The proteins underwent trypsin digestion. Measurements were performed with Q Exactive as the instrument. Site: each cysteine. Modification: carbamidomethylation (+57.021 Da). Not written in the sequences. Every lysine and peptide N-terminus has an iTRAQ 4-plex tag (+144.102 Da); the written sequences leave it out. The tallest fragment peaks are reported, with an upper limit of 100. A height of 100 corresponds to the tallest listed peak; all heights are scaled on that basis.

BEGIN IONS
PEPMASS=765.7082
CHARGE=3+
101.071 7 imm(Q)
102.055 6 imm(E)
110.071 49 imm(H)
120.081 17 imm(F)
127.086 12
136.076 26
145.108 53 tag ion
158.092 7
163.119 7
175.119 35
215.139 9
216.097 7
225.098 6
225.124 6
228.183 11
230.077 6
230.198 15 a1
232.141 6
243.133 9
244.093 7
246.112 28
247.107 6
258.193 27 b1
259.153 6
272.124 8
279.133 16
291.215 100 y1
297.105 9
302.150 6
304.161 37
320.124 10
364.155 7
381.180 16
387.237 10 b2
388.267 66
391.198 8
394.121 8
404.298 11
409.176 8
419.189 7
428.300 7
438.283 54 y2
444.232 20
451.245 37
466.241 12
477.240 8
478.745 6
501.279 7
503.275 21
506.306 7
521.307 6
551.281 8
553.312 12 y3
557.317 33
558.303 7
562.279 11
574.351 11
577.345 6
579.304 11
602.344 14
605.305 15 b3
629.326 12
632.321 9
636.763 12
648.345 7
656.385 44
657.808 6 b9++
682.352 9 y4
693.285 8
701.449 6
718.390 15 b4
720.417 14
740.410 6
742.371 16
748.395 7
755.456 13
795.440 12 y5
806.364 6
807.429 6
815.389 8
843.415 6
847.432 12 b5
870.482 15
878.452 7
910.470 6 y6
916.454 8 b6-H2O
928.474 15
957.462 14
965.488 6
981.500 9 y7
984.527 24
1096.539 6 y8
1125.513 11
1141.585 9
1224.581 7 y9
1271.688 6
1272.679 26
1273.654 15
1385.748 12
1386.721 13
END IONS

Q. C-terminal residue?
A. K (lysine).

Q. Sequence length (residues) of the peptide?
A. 16 residues in total.

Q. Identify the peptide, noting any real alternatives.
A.
  IEW[Dioxidation]LESHQDADIEDFK | 0.90

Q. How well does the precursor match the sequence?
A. From the calculated m/z, 765.7055, an error of +3.5 ppm follows.

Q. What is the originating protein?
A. Endoplasmic reticulum chaperone BiP (Hspa5, P20029), residues 603 to 618.